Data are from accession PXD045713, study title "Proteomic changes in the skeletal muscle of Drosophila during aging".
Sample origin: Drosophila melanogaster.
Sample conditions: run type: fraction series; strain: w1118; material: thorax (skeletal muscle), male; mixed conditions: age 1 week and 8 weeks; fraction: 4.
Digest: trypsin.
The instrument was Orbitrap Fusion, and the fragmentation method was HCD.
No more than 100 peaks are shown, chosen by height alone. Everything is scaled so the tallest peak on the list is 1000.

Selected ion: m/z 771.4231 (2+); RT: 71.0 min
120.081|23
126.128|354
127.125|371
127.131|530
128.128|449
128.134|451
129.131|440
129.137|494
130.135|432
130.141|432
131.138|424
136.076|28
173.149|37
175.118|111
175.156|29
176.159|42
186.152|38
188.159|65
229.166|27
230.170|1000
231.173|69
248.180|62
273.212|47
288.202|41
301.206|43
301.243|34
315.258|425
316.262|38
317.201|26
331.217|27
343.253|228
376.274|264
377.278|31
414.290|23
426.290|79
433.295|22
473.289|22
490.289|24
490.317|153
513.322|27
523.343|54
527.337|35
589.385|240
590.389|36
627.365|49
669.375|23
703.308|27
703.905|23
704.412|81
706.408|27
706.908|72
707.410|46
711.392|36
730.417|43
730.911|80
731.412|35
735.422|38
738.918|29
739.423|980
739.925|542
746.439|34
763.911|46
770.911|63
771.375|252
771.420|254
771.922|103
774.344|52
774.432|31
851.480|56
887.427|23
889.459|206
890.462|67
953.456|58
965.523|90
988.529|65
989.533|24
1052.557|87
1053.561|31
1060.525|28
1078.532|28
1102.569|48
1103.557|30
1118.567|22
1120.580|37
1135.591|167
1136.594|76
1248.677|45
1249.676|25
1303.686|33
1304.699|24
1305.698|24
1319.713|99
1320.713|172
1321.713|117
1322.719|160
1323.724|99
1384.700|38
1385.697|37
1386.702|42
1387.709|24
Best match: [TMT6plex]-IM[Oxidation]SNFDVNK[TMT6plex] (99%)
Modified residues: a TMT 6/10/11-plex tag on the N-terminus, oxidation on M2 and a TMT 6/10/11-plex tag on K9
Chemical formula: C62[13C]8H114N14[15N]2O20S
Calculated mass: 1540.8325 Da
Mass error: -0.6 ppm
Explained intensity: 78%
Bonds covered: 8 of 8
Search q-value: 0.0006
Protein match: Apolipophorins (apolpp, Q9V496)
Residues: 1262-1270
Observed mass: 1540.832 Da
Residues whose order the peaks leave open: none
Matched peaks:
- 120.081: imm F
- 126.128: reporter
- 127.125: reporter
- 127.131: reporter
- 128.128: reporter
- 128.134: reporter
- 129.131: reporter
- 129.137: reporter
- 130.135: reporter
- 130.141: reporter
- 131.138: reporter
- 230.170: intact tag
- 231.173: intact tag iso1
- 315.258: a1
- 316.262: a1 iso1
- 343.253: b1
- 376.274: y1
- 377.278: y1 iso1
- 426.290: b2-CH4SO
- 473.289: y2-NH3
- 490.289: b2
- 490.317: y2
- 513.322: b3-CH4SO
- 589.385: y3
- 590.389: y3 iso1
- 627.365: b4-CH4SO
- 704.412: y4
- 739.423: precursor-CH4SO^2
- 739.925: precursor-CH4SO^2 iso1
- 771.420: precursor^2
- 771.922: precursor^2 iso1
- 774.432: b5-CH4SO
- 851.480: y5
- 889.459: b6-CH4SO
- 890.462: b6-CH4SO iso1
- 953.456: b6
- 965.523: y6
- 988.529: b7-CH4SO
- 989.533: b7-CH4SO iso1
- 1052.557: y7
- 1053.561: y7 iso1
- 1102.569: b8-CH4SO
- 1135.591: y8-CH4SO
- 1136.594: y8-CH4SO iso1